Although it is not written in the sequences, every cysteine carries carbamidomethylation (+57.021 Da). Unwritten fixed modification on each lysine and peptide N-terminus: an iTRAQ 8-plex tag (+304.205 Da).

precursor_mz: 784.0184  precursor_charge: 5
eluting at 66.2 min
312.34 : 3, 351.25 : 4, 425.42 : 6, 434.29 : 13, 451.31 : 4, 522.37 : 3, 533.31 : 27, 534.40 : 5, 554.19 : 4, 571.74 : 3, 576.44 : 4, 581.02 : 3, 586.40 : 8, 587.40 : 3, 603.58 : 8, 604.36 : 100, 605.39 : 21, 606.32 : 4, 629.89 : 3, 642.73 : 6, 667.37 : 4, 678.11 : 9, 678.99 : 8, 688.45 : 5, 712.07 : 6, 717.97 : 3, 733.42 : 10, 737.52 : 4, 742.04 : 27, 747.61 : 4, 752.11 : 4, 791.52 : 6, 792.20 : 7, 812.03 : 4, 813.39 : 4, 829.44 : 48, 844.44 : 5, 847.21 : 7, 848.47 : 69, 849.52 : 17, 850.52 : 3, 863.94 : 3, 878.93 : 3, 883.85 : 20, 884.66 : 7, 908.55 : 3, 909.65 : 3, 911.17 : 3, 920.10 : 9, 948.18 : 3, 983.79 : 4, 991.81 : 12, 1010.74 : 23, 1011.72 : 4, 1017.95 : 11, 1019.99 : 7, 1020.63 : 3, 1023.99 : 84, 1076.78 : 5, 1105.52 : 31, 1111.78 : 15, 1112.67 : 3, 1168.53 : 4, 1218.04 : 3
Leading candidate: EVAPFPNTLNPHEAESLALVQAM(ox)IDQILELHR, 0.99
PTMs: oxidation on M23
Calculated mass: 3915.0507 Da
Bond coverage: 10 of 31
Order not shown by the fragments: P4-F5, P6-E15, S16-A18, L19-V20, A22-D25, Q26-I27, L28-R32
Annotated peaks: 434.29 b1; 533.31 b2; 534.40 b2 isotope; 576.44 a3; 586.40 b3-H2O; 587.40 b3-H2O isotope; 604.36 b3; 605.39 b3 isotope; 667.37 y5; 678.11 y11++; 742.04 y12++; 848.47 b5; 849.52 b5 isotope; 908.55 y7; 983.79 y17++; 1010.74 b16-H2O++; 1023.99 y27+++; 1111.78 b18++

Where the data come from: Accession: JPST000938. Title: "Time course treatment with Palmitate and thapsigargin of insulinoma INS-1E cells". The material is from Rattus rattus. Sample conditions: material: INS-1E insulinoma cells; strain: INS-1E. enzyme=trypsin. Data were collected with CID fragmentation on LTQ Orbitrap Velos. The fragment scans are low resolution (about ±0.5 m/z).